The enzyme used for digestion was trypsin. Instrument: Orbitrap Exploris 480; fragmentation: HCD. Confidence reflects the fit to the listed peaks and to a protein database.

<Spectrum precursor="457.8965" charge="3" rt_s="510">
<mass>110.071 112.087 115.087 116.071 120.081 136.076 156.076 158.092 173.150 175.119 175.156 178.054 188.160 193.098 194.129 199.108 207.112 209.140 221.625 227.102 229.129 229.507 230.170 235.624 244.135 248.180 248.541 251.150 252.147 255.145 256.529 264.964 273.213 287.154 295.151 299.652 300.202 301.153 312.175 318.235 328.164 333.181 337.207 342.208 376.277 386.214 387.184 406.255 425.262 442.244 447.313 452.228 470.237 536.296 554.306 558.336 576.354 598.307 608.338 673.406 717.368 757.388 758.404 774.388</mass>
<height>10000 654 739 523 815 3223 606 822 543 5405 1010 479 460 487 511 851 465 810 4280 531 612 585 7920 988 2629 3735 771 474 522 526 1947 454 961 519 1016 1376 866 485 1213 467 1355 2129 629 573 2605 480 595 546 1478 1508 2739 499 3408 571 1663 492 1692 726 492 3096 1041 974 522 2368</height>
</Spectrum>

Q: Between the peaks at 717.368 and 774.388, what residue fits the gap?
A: They sit 57.020 apart, and that matches glycine (G) (residue mass 57.021).

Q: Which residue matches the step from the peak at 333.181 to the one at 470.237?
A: The gap comes to 137.056. The residue that fits is histidine (H), residue mass 137.059.

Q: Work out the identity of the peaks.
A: 110.071 immonium H; 230.170 tag ion; 175.119 y1+; 470.237 b2+; 136.076 immonium Y; 774.388 y6+; 333.181 b1+; 554.306 y4+; 442.244 a2+; 425.262 y3+; 299.652 b3++; 328.164 b4++; 312.175 y2+; 717.368 y5+; 295.151 y2-NH3+; 235.624 b2++; 158.092 y1-NH3+; 112.087 immonium R-NH3; 536.296 y4-H2O+; 452.228 prec-NH3+++; 251.150 internal LH

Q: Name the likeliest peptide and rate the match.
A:
1) (tmt)-CHQGYELHR, very strong, 99%

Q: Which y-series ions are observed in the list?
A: y1, y2, y3, y4, y5 and y6.

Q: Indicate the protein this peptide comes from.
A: EGF-containing fibulin-like extracellular matrix protein 2 (EFEMP2, O95967), residues 228 to 236.

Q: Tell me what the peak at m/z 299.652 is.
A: m/z: 299.652 | Ion: b3++ | Description: the first 3 residues (CHQ), charge 2+